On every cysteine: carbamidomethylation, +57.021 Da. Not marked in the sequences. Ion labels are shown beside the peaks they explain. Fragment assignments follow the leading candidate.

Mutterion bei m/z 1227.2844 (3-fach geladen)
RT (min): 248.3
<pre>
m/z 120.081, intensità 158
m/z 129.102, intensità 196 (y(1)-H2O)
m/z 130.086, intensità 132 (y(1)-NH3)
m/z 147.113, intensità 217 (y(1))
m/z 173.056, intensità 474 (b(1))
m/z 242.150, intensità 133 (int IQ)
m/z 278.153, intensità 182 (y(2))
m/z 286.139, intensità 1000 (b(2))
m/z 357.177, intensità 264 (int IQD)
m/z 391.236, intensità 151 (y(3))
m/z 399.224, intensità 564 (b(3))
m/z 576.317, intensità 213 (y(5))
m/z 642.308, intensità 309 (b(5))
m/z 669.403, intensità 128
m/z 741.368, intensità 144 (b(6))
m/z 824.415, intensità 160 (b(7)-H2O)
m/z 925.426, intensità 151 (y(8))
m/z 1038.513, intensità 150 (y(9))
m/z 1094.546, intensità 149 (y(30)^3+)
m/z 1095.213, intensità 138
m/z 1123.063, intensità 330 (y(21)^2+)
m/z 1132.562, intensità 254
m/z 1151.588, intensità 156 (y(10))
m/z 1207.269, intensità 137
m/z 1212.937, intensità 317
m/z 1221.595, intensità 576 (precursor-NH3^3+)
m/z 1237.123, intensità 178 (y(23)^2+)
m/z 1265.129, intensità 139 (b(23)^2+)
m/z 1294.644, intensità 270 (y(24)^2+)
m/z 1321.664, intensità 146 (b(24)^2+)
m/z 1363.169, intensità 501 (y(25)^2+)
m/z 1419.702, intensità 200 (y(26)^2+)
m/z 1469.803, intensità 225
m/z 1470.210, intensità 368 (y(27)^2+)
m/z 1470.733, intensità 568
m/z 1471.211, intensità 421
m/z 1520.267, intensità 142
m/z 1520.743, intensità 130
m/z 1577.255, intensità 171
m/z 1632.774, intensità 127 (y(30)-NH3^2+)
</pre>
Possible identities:
1. [+43.0058]-EIIQDVTLHDLDVANARPQGGQDILSMMGQLMK, secure, 99%
Mods: carbamylation on the N-terminus | Formula: C155H259N45O52S3 | Precursor error: +4.0 ppm | Bonds covered: 17 of 32 | From protein: RuvB-like 1 (RUVBL1, Q9Y265) | Position in protein: 233-265 | Precursor neutral mass: 3678.831 Da

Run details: The sample analysed here came from Homo sapiens. The digesting enzyme was trypsin. Fragmentation mode: HCD.